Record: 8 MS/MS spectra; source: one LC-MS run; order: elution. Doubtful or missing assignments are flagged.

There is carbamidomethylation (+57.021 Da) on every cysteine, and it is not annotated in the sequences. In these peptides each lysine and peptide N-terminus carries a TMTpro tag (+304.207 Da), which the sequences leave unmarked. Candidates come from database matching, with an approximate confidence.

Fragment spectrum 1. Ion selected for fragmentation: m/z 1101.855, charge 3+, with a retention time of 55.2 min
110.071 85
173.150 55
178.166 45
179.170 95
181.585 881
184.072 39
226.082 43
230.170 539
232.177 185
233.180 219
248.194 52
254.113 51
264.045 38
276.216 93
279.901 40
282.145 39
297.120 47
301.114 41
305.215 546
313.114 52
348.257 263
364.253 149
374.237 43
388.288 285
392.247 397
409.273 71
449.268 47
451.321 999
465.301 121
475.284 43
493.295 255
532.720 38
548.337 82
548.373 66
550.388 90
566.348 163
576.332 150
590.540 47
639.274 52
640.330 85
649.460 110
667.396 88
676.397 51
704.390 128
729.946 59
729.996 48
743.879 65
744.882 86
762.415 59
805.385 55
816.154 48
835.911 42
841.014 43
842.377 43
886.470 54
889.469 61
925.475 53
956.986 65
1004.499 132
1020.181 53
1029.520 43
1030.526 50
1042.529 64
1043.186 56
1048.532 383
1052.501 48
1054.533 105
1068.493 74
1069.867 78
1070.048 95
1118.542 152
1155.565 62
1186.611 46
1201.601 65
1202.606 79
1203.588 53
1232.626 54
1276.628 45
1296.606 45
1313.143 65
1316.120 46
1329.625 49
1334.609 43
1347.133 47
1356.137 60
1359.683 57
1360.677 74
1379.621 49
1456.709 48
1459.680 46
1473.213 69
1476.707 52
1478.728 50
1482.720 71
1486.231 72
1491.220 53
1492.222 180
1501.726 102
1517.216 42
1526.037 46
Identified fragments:
451.32: y(1)
566.35: y(2)
667.40: y(3)
1029.52: y(7)
1201.60: y(9)
743.88: y(11)^2
1118.54: y(17)^2
392.25: b(1)
493.30: b(2)
640.33: b(3)
1068.49: b(7)
548.34: y(2)-H2O
1052.50: y(16)-H2O^2
475.28: b(2)-H2O
576.33: b(3)-CH4SO
704.39: b(4)-CH4SO
889.47: b(6)-CH4SO
1004.50: b(7)-CH4SO
1359.68: b(10)-CH4SO
364.25: a(1)
465.30: a(2)
301.11: internal GQD
305.22: intact tag
1030.53: y(7) M+1
1202.61: y(9) M+1
1360.68: b(10)-CH4SO M+1
Proposed sequence: STM(+15.99)QGQDNIQINS(+79.97)ERATGSSMTDK
Certainty: high, 85%

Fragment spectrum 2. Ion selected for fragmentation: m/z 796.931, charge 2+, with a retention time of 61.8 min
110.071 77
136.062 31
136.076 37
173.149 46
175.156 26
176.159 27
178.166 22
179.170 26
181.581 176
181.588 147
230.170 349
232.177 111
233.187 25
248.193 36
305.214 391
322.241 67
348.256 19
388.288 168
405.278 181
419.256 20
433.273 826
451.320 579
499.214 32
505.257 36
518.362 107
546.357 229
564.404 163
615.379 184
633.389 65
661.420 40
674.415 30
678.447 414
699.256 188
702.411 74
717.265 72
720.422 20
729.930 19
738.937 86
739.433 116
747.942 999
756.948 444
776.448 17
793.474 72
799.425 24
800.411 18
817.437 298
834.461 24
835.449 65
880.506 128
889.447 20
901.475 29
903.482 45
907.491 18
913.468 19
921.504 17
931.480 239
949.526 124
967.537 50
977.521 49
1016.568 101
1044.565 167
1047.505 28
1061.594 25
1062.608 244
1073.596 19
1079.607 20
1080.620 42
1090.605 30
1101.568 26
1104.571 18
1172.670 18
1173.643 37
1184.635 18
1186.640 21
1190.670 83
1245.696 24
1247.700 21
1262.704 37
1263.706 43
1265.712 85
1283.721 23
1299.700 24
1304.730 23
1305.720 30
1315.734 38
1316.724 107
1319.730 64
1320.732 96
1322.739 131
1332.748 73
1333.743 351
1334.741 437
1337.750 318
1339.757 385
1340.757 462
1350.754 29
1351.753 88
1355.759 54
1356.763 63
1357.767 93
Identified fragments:
451.32: y(1)
564.40: y(2)
678.45: y(3)
793.47: y(4)
880.51: y(5)
1047.51: y(6)
433.27: b(1)
546.36: b(2)
661.42: y(3)-NH3
776.45: y(4)-NH3
949.53: y(6)-H3PO4
1062.61: y(7)-H3PO4
615.38: b(3)-H3PO4
702.41: b(4)-H3PO4
817.44: b(5)-H3PO4
931.48: b(6)-H3PO4
1044.57: b(7)-H3PO4
405.28: a(1)
518.36: a(2)
747.94: parent-H3PO4^2
305.21: intact tag
Proposed sequence: QIS(+79.97)SDNLK
Certainty: moderate, 80%
Lower-ranked matches: QISS(+79.97)DNLK [very low, 20%]
The site of the modification is ambiguous.

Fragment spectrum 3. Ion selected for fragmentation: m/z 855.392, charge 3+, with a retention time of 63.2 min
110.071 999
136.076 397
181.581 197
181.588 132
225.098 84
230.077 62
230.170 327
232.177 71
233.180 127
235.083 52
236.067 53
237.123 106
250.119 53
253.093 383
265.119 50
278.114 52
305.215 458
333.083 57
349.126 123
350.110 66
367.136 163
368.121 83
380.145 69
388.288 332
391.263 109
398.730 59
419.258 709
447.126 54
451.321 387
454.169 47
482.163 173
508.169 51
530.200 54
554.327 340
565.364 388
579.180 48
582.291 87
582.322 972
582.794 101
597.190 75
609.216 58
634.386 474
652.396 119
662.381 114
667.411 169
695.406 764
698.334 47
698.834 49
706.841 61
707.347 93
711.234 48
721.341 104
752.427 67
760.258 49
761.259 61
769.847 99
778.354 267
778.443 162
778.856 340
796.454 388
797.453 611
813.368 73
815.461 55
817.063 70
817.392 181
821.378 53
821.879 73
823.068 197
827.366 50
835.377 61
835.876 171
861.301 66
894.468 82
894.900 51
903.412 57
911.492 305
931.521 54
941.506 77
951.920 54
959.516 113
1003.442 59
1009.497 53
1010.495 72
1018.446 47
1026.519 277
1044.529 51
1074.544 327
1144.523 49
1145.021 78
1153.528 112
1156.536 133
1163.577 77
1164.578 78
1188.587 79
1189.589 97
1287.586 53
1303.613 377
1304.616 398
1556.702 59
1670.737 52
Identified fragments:
451.32: y(1)
565.36: y(2)
419.26: b(1)
582.32: b(2)
695.41: b(3)
796.45: b(4)
959.52: b(5)
1074.54: b(6)
1188.59: b(7)
1303.61: b(8)
778.35: b(10)^2
835.38: b(11)^2
634.39: y(3)-H3PO4
797.45: y(4)-H3PO4
911.49: y(5)-H3PO4
1026.52: y(6)-H3PO4
1163.58: y(7)-H3PO4
582.29: y(7)-H3PO4^2
1670.74: y(11)-H3PO4
835.88: y(11)-H3PO4^2
778.44: b(4)-H2O
941.51: b(5)-H2O
769.85: b(10)-NH3^2
391.26: a(1)
554.33: a(2)
667.41: a(3)
931.52: a(5)
225.10: internal DH-CO
230.08: internal DN
237.12: internal TY-CO
250.12: internal NY-CO
253.09: internal DH
265.12: internal TY
278.11: internal NY
367.14: internal NDH
368.12: internal DHD
380.15: internal TYD
482.16: internal DNDH
508.17: internal YDND
530.20: internal HDNY
110.07: immonium H
136.08: immonium Y
305.22: intact tag
582.79: y(7)-H3PO4^2 M+1
778.86: b(10)^2 M+1
1164.58: y(7)-H3PO4 M+1
1189.59: b(7) M+1
1304.62: b(8) M+1
Proposed sequence: NYITYDNDHDNYS(+79.97)NK
Certainty: very high, 99%

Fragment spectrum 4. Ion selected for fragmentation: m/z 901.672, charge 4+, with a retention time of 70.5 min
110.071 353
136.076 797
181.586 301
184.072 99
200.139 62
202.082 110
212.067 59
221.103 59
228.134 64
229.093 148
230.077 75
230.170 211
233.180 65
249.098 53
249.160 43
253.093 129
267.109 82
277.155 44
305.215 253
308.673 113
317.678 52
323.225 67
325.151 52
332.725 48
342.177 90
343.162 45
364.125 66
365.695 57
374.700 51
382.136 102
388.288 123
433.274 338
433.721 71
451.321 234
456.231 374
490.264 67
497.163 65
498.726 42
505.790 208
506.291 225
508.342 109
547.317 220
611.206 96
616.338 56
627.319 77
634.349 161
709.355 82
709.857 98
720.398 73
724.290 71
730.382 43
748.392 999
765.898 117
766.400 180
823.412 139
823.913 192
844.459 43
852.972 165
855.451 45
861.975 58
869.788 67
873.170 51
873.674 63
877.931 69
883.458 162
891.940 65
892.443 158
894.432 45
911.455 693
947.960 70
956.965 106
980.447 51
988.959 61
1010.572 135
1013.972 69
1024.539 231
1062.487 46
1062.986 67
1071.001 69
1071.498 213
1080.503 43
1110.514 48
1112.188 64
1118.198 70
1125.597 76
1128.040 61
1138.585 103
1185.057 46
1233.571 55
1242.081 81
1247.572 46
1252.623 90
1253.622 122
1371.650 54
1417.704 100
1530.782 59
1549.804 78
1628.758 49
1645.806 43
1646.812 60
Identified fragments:
451.32: y(1)
508.34: y(2)
332.73: y(3)^2
1628.76: y(10)
433.27: b(1)
547.32: b(2)
634.35: b(3)
748.39: b(4)
911.46: b(5)
1024.54: b(6)
1138.59: b(7)
1252.62: b(8)
1010.57: y(6)-H3PO4
505.79: y(6)-H3PO4^2
1125.60: y(7)-H3PO4
1417.70: y(9)-H3PO4
709.36: y(9)-H3PO4^2
1530.78: y(10)-H3PO4
765.90: y(10)-H3PO4^2
1645.81: y(11)-H3PO4
823.41: y(11)-H3PO4^2
891.94: y(12)-H3PO4^2
1013.97: y(14)-H3PO4^2
1071.00: y(15)-H3PO4^2
616.34: b(3)-H2O
730.38: b(4)-H2O
894.43: b(5)-NH3
720.40: a(4)
883.46: a(5)
184.07: internal NS-H2O
200.14: internal IN-CO
202.08: internal NS
228.13: internal IN
229.09: internal NN
230.08: internal ND
249.10: internal EH-H2O
249.16: internal YI-CO
253.09: internal HD
267.11: internal EH
277.16: internal YI
342.18: internal INN
343.16: internal IND
364.13: internal DEH-H2O
382.14: internal DEH
497.16: internal DEHD
110.07: immonium H
136.08: immonium Y
305.22: intact tag
506.29: y(6)-H3PO4^2 M+1
709.86: y(9)-H3PO4^2 M+1
766.40: y(10)-H3PO4^2 M+1
823.91: y(11)-H3PO4^2 M+1
1253.62: b(8) M+1
1646.81: y(11)-H3PO4 M+1
Proposed sequence: QNSNYINNINDEHDIYEDNYS(+79.97)RGK
Certainty: very high, 99%

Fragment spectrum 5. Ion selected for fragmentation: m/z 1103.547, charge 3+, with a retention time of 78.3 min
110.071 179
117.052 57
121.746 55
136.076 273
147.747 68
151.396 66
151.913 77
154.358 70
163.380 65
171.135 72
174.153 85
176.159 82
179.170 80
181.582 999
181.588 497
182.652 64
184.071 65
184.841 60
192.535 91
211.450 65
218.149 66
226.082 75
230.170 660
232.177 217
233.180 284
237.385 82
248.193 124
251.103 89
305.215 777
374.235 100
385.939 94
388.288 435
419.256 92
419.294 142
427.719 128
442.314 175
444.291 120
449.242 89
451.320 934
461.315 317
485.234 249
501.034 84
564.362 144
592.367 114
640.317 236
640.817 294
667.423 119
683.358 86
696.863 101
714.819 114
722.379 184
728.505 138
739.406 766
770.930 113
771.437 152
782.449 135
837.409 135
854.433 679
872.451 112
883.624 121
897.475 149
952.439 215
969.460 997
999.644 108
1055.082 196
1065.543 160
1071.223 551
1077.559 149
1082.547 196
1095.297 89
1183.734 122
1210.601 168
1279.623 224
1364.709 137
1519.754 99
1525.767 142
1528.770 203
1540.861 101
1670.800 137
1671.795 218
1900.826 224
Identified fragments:
451.32: y(1)
883.62: y(2)
442.31: y(2)^2
1183.73: y(5)
592.37: y(5)^2
1540.86: y(8)
770.93: y(8)^2
461.32: b(1)
739.41: b(3)
854.43: b(4)
427.72: b(4)^2
969.46: b(5)
485.23: b(5)^2
1082.55: b(6)
1210.60: b(7)
722.38: b(3)-NH3
837.41: b(4)-NH3
952.44: b(5)-NH3
1279.62: b(8)-H3PO4
640.32: b(8)-H3PO4^2
696.86: b(9)-H3PO4^2
1670.80: b(11)-H3PO4
136.08: immonium Y
305.22: intact tag
640.82: b(8)-H3PO4^2 M+1
771.44: y(8)^2 M+1
1671.80: b(11)-H3PO4 M+1
Proposed sequence: RYDDDIQS(+79.97)IYDNNEGQDKK
Certainty: very high, 99%

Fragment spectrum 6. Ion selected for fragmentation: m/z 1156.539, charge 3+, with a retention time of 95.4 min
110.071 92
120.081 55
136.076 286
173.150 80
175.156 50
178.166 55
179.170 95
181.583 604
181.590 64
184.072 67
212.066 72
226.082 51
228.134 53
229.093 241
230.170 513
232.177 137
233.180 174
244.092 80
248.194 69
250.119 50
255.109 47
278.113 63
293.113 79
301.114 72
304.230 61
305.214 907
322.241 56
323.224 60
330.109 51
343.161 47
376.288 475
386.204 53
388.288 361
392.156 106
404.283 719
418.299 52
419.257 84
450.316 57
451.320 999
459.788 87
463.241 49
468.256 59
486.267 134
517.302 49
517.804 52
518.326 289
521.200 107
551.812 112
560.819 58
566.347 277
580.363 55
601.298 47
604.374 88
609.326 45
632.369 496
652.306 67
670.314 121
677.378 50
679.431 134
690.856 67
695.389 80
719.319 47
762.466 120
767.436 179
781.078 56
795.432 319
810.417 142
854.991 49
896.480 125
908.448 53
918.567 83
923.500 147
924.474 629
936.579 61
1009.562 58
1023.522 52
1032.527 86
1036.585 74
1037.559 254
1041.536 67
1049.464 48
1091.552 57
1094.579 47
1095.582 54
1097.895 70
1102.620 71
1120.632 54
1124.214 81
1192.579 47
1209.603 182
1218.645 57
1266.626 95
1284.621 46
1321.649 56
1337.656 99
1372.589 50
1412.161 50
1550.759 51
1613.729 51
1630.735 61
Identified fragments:
451.32: y(1)
566.35: y(2)
679.43: y(3)
404.28: b(1)
518.33: b(2)
632.37: b(3)
795.43: b(4)
924.47: b(5)
1037.56: b(6)
1094.58: b(7)
1209.60: b(8)
1266.63: b(9)
1337.66: b(10)
762.47: y(4)-H3PO4
918.57: y(5)-H3PO4
459.79: y(5)-H3PO4^2
517.30: y(6)-H3PO4^2
1120.63: y(7)-H3PO4
560.82: y(7)-H3PO4^2
601.30: y(7)-NH3^2
1192.58: b(8)-NH3
376.29: a(1)
604.37: a(3)
767.44: a(4)
896.48: a(5)
1009.56: a(6)
228.13: internal IN
229.09: internal NN
244.09: internal DGA
250.12: internal NY-CO
278.11: internal NY
293.11: internal YE
301.11: internal GDGA
343.16: internal IGDG
392.16: internal NNY
521.20: internal NNYE
136.08: immonium Y
305.21: intact tag
517.80: y(6)-H3PO4^2 M+1
1095.58: b(7) M+1
Proposed sequence: VNNYEIGDGAINNNVY(+79.97)DSDRT(+79.97)IDK
Certainty: high, 85%
Lower-ranked matches: VNNYEIGDGAINNNVY(+79.97)DS(+79.97)DRTIDK [very low, 10%]
The site of the modification is ambiguous.

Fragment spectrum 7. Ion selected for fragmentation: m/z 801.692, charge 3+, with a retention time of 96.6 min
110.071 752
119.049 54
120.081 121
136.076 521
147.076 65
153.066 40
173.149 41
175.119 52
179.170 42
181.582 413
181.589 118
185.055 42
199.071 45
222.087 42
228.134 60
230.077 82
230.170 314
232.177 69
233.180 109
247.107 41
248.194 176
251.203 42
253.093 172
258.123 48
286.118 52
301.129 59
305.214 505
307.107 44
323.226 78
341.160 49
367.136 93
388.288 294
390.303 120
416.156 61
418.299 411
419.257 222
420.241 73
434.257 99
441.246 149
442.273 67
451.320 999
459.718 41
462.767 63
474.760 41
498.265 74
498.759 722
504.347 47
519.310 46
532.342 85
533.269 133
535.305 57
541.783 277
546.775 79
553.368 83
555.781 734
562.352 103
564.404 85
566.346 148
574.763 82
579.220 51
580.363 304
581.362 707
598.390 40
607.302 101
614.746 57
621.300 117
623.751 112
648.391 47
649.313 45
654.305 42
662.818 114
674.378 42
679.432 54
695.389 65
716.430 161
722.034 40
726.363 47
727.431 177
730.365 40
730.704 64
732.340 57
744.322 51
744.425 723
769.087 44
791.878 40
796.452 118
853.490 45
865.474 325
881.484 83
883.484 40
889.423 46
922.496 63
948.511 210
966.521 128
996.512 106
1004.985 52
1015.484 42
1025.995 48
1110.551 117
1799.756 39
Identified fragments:
451.32: y(1)
580.36: y(2)
727.43: y(3)
418.30: b(1)
581.36: b(2)
744.43: b(3)
881.48: b(4)
441.25: b(4)^2
996.51: b(5)
498.76: b(5)^2
1110.55: b(6)
555.78: b(6)^2
621.30: b(7)^2
562.35: y(2)-H2O
796.45: y(4)-H3PO4
883.48: y(5)-H3PO4
546.78: b(6)-H2O^2
662.82: b(8)-H3PO4^2
390.30: a(1)
553.37: a(2)
716.43: a(3)
853.49: a(4)
230.08: internal DN
253.09: internal HD
301.13: internal YH
367.14: internal HDN
416.16: internal YHD
579.22: internal YYHD
110.07: immonium H
120.08: immonium F
136.08: immonium Y
305.21: intact tag
Proposed sequence: LYYHDNMT(+79.97)SS(+79.97)FEK
Certainty: moderate, 80%
Lower-ranked matches: LYYHDNMT(+79.97)S(+79.97)SFEK [very low, 20%]
The site of the modification is ambiguous.

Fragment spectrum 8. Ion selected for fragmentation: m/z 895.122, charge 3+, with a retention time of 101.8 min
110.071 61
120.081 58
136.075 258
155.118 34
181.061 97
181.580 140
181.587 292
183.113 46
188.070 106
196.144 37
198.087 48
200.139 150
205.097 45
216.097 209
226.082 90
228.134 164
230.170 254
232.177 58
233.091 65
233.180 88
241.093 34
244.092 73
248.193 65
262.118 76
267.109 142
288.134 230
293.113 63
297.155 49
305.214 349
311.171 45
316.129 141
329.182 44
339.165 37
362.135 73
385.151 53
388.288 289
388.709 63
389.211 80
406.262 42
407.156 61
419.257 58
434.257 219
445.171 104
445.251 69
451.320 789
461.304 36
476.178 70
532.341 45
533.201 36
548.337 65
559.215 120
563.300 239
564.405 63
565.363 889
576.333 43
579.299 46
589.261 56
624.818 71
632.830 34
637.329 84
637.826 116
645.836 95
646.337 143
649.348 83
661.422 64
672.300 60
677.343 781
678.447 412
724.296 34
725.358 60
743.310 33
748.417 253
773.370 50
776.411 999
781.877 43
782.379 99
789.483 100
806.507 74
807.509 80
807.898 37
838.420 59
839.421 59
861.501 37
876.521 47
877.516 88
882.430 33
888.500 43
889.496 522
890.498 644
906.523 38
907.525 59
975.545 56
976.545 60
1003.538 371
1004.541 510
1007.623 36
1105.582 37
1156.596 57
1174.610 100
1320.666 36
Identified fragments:
451.32: y(1)
565.36: y(2)
678.45: y(3)
806.51: y(4)
434.26: b(1)
563.30: b(2)
677.34: b(3)
776.41: b(4)
889.50: b(5)
1003.54: b(6)
548.34: y(2)-NH3
661.42: y(3)-NH3
789.48: y(4)-NH3
781.88: y(10)-NH3^2
406.26: a(1)
649.35: a(3)
748.42: a(4)
861.50: a(5)
975.55: a(6)
198.09: internal NT-H2O
200.14: internal LN-CO
216.10: internal NT
226.08: internal EN-H2O
228.13: internal LN
244.09: internal EN
293.11: internal YE
311.17: internal LNT-H2O
329.18: internal LNT
407.16: internal YEN
136.08: immonium Y
305.21: intact tag
976.55: a(6) M+1
Proposed sequence: EENVLNTS(+79.97)YENISQLNK
Certainty: moderate, 65%
Lower-ranked matches: EENVLNT(+79.97)SYENISQLNK [very low, 10%]; EENVLNTSYENIS(+79.97)QLNK [very low, 10%]; EENVLNTSY(+79.97)ENISQLNK [very low, 5%]
The site of the modification is ambiguous.

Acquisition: Sampled organism(s): Plasmodium falciparum 3D7. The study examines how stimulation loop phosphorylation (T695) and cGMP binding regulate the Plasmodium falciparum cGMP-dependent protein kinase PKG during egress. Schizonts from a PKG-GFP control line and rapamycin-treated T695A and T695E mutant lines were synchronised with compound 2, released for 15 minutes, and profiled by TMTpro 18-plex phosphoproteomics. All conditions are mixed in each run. Experimental condition: strain: 3D7; material: schizonts; treatment: compound 2 for 2 h then washout for 15 min; extract: phosphopeptides (SMOAC TiO2 and Fe-NTA), high pH reversed-phase fraction; tmt mix: PKG-GFP control, pkg T695A and pkg T695E lines (rapamycin treated), 3 biological x 2 technical replicates; fraction: 4. Proteolytic enzyme: trypsin. Mass spectrometer: Orbitrap Eclipse. Fragmentation method: HCD.